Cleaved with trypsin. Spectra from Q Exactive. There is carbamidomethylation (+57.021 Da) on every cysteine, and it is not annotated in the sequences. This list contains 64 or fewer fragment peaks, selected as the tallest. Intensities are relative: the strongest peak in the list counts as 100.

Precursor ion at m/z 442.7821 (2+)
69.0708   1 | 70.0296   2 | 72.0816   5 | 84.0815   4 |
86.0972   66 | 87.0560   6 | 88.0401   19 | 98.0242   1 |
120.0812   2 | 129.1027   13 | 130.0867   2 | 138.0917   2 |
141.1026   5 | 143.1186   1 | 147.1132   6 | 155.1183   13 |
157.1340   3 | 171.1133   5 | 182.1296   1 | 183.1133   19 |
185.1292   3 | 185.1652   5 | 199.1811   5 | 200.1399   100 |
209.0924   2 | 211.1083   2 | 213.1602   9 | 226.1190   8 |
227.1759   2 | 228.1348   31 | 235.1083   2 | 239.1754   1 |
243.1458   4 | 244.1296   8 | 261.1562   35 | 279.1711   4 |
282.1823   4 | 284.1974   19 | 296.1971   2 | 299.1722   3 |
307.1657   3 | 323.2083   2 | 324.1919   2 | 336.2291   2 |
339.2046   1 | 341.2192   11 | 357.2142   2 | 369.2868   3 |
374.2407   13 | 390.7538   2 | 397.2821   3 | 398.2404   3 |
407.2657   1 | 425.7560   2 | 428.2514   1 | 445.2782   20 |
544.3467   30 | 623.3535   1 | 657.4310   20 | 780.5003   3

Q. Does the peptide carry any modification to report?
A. Modifications to report: none.

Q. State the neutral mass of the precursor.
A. 883.550 Da, i.e. (m/z − 1.00728) × 2.

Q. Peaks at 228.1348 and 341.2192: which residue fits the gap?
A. The step is 113.0844; leucine or isoleucine (L/I) has residue mass 113.0841 and matches it.

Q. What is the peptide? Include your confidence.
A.
1) NLIVAINK, 99%

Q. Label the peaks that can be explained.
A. 72.08 V immonium; 84.08 K-17 immonium; 86.10 L/I immonium; 87.06 a1; 129.10 y1-18; 130.09 y1-17; 143.12 internal-VA-28; 147.11 y1; 157.13 internal-AI-28; 171.11 internal-VA; 185.13 internal-AI; 185.17 internal-IV-28; 199.18 internal-LI-28; 200.14 a2; 211.11 b2-17; 213.16 internal-IV; 227.18 internal-LI; 228.13 b2; 243.15 y2-18; 244.13 y2-17; 261.16 y2; 284.20 internal-IVA; 299.17 internal-AIN; 323.21 b3-18; 324.19 b3-17; 341.22 b3; 357.21 y3-17; 374.24 y3; 397.28 internal-LIVA; 398.24 internal-VAIN; 428.25 y4-17; 445.28 y4; 544.35 y5; 657.43 y6

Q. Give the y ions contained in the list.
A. y1, y2, y3, y4, y5 and y6.

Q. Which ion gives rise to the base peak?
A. m/z 200.1399 represents a2, namely the first 2 residues (NL), charge 1+, minus CO.